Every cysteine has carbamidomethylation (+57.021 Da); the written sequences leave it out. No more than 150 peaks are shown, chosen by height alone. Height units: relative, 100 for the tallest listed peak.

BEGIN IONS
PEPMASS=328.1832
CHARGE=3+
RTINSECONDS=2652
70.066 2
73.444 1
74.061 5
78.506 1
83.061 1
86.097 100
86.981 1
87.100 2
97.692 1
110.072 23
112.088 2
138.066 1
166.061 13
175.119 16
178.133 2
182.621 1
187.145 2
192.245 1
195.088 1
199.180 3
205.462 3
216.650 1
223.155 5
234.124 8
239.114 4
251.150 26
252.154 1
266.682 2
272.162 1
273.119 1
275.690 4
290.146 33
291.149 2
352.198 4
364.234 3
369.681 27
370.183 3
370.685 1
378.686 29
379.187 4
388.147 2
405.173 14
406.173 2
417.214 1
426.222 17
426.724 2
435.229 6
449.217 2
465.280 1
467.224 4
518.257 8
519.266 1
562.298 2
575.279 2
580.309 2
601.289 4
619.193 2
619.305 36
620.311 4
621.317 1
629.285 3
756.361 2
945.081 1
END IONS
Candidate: LIHTLDDR - 99%
Modified residues: none; Precursor mass error: +3.5 ppm; Matched intensity: 87%; Bonds covered: 7 of 7; Protein match: Serrate RNA effector molecule homolog (SRRT, Q9BXP5); Location: 527-534; Order not shown by the fragments: none
Annotated peaks: 74.061: immonium T, 86.097: immonium L/I, 87.100: immonium L/I M+1, 110.072: immonium H, 112.088: immonium R-NH3, 175.119: y1+, 182.621: b3++, 199.180: a2+, 223.155: IH-CO internal, 239.114: HT internal, 251.150: IH internal, 252.154: IH internal M+1, 273.119: y2-NH3+, 290.146: y2+, 291.149: y2+ M+1, 352.198: IHT internal, 364.234: b3+, 369.681: y6-H2O++, 370.183: y6-H2O++ M+1, 370.685: y6-H2O++ M+2, 378.686: y6++, 379.187: y6++ M+1, 388.147: y3-NH3+, 405.173: y3+, 406.173: y3+ M+1, 426.222: y7-H2O++, 426.724: y7-H2O++ M+1, 435.229: y7++, 465.280: b4+, 467.224: HTLD internal, 518.257: y4+, 519.266: y4+ M+1, 601.289: y5-H2O+, 619.305: y5+, 620.311: y5+ M+1, 621.317: y5+ M+2, 756.361: y6+

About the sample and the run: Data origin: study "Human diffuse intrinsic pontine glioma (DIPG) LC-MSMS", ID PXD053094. The sample originates from Homo sapiens. Conditions of this sample: material: anti-Flag immunoprecipitate from whole-cell lysate; extract: Flag affinity pull-down, SDS-PAGE gel bands. The proteins underwent trypsin digestion. Which instrument and fragmentation? Q Exactive HF and HCD.